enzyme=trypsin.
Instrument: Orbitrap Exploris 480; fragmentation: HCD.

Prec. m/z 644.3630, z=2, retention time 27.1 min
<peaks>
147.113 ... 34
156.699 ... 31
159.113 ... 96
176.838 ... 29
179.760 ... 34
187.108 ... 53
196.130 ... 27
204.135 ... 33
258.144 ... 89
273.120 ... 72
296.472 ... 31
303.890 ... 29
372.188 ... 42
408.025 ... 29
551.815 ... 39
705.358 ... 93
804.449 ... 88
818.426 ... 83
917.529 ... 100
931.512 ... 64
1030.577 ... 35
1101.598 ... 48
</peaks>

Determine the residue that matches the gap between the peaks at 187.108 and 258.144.
Between the peaks lies a gap of 71.036, matching alanine (A), for which the residue mass is 71.037.

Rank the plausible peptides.
SVAVLIKDEEGK (0.99)

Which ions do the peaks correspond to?
147.113 y_1
204.135 y_2
818.426 y_7
931.512 y_8
1030.577 y_9
187.108 b_2
258.144 b_3
159.113 a_2